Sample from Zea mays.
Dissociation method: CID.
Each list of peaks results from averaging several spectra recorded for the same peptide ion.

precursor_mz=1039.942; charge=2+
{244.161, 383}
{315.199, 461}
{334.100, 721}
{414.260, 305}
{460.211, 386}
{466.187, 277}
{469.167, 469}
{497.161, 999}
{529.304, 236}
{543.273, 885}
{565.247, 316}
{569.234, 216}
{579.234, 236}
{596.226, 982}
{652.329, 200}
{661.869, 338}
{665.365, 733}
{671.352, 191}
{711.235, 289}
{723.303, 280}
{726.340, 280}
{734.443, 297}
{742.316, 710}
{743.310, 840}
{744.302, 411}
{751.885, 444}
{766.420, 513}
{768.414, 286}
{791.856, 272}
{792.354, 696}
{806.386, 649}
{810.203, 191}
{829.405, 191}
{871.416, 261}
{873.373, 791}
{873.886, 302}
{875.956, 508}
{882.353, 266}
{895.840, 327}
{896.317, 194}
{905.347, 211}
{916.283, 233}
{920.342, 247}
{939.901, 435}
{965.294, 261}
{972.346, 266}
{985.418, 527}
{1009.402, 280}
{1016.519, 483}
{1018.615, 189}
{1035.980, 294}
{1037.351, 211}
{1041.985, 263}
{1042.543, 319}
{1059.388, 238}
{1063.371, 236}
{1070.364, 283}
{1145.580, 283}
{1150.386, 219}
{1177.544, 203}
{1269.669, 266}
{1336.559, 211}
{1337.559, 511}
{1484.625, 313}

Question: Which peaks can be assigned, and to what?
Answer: 497.161 -> b4 | 596.226 -> b5 | 743.310 -> b6 | 873.373 -> y14^2+ | 665.365 -> y6 | 334.100 -> b3 | 742.316 -> y12^2+ | 766.420 -> y7 | 1016.519 -> y9 | 469.167 -> a4 | 315.199 -> y3 | 744.302 -> b6 13C | 244.161 -> y2 | 414.260 -> y4 | 873.886 -> y14^2+ 13C | 791.856 -> y13^2+ | 1063.371 -> b8 | 1150.386 -> b9 | 1336.559 -> y11

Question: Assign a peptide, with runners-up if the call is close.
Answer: SDMYVFC[Carbamidomethyl]C[Carbamidomethyl]SYTHNVAPK
Confidence: confident

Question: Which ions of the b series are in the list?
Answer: b3, b4, b5, b6, b8 and b9.

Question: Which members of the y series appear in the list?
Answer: y2, y3, y4, y6, y7, y9, y11, y12, y13 and y14.